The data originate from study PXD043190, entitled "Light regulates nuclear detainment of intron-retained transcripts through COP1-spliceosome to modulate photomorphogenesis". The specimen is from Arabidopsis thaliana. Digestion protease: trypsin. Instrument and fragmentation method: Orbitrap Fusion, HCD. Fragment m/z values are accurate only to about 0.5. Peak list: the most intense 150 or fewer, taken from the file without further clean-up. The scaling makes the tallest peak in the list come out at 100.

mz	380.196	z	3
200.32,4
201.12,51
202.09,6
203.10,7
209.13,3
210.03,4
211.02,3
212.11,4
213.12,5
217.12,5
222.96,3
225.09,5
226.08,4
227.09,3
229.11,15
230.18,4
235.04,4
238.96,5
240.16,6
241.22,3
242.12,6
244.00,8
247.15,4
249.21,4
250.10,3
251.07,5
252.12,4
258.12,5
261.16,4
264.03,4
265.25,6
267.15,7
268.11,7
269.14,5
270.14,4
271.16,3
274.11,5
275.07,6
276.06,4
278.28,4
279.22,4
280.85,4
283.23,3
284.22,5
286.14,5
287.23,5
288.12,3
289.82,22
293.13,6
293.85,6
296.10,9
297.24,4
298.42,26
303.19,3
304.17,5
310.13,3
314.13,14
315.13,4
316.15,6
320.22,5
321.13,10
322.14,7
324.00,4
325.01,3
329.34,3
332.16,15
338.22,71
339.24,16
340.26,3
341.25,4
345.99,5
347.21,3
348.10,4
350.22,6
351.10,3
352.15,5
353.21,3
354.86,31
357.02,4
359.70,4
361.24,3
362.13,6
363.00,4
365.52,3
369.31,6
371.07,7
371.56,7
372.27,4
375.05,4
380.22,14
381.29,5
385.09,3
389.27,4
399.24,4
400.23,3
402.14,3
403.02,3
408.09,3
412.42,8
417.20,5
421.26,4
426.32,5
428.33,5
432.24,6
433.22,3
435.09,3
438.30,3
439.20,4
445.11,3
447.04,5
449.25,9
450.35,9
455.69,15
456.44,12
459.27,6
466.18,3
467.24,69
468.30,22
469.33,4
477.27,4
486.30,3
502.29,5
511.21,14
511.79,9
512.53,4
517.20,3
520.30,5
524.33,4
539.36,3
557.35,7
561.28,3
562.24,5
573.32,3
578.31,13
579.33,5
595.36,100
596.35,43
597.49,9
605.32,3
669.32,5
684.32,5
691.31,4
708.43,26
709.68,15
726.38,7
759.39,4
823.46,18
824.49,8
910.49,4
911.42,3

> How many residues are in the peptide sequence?
9 residues in total.

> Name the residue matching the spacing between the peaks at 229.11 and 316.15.
Gap: 87.04 | Match: serine (S) | Residue mass: 87.03

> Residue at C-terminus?
It is arginine (R).

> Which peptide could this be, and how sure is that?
{"VESDIKEYR": "99%"}

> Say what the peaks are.
mz,ion
595.36,y4
338.22,y2
467.24,y3
201.12,a2
596.35,y4+i
354.86,y5²⁺
708.43,y5
298.42,y4²⁺
468.30,y3+i
823.46,y6
455.69,y7²⁺
229.11,b2
578.31,y4-NH3
321.13,y2-NH3
449.25,y3-H2O
824.49,y6+i
316.15,b3
579.33,y4-NH3+i
910.49,y7